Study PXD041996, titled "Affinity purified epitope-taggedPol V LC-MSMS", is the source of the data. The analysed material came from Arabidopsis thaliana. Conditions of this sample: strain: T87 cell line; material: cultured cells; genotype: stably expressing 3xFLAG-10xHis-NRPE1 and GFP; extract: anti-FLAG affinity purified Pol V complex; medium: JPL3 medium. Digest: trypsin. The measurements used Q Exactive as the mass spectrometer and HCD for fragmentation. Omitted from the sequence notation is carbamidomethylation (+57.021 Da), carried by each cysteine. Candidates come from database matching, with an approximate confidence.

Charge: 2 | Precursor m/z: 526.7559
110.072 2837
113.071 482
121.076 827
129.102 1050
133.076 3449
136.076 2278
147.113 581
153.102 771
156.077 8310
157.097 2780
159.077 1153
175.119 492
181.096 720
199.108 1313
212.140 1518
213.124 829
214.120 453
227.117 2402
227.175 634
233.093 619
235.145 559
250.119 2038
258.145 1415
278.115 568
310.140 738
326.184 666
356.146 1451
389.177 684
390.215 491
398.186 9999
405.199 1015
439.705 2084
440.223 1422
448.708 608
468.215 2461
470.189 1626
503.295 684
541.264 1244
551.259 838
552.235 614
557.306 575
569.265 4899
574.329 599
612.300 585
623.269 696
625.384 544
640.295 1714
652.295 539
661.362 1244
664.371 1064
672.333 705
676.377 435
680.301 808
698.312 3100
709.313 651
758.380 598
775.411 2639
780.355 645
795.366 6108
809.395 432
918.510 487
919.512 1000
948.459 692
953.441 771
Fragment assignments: 156.08 -> y1 +H, 227.12 -> y2 +A, 326.18 -> y3 +V, 440.22 -> y4 +N, 569.27 -> y5 +E, 698.31 -> y6 +E, 795.37 -> y7 +P, 398.19 -> y7^2, 448.71 -> y8^2 +T, 953.44 -> y9 +G, 157.10 -> b2 +VG, 258.15 -> b3 +T, 551.26 -> y5-H2O, 680.30 -> y6-H2O, 389.18 -> y7-H2O^2, 439.71 -> y8-H2O^2, 468.22 -> y9-H2O^2, 709.31 -> b7-H2O, 129.10 -> a2, 159.08 -> int GT, 181.10 -> int TP-H2O, 199.11 -> int TP, 214.12 -> int NV, 356.15 -> int PEE, 470.19 -> int PEEN, 640.30 -> int PEENVA, 110.07 -> imm(H)
First choice: VGTPEENVAH
Posterior probability: 99%
Could also be: n/a
Theoretical neutral mass: 1051.4934 Da
Cleavages seen: 9 of 9
Order not fixed by the main ion series: none